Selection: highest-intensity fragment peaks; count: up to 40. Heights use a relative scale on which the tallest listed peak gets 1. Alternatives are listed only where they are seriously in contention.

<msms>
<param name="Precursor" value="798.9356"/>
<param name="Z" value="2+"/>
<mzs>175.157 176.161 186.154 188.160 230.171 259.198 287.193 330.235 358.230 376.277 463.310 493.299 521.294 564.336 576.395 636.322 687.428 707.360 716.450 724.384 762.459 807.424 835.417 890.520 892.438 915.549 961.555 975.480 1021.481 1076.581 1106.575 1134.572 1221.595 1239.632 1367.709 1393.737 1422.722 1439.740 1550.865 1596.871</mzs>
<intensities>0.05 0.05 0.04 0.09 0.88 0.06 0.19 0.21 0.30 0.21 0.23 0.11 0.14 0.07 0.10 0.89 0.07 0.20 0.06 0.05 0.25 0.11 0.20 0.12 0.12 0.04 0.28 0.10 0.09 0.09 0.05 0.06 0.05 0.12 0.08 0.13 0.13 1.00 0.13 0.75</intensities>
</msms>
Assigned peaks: 376.277: y1; 463.310: y2; 576.395: y3; 762.459: y5; 890.520: y6; 961.555: y7; 1076.581: y8; 287.193: b1; 358.230: b2; 521.294: b3; 636.322: b4; 707.360: b5; 835.417: b6; 892.438: b7; 1021.481: b8; 1134.572: b9; 1221.595: b10; 687.428: y4-H2O; 259.198: a1; 330.235: a2; 493.299: a3; 807.424: a6; 1106.575: a9; 1596.871: precursor; 230.171: intact tag
Candidate peptides:
- [TMT6plex]-GAYDAQGT[Formyl]LSK[TMT6plex]	90%
PTMs: a TMT 6/10/11-plex tag on the N-terminus, formylation on T8 and a TMT 6/10/11-plex tag on K11
Elemental formula: C64[13C]8H115N15[15N]2O23
Theoretical neutral mass: 1595.8561 Da
Residues the ladder does not order: none

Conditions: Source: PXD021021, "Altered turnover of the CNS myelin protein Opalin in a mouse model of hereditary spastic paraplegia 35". The sample was prepared from Mus musculus. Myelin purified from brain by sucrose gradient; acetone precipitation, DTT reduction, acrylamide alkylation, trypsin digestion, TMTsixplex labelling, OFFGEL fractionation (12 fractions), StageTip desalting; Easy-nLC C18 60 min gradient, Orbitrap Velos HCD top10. Recorded for this sample: material: brain myelin; mixed conditions: wild type and FA2H knockout at 6, 13 and 17 months. Cleaved with trypsin. Run on LTQ Orbitrap Velos. Where isotope peaks gave a fragment's charge, it was converted to its singly charged m/z.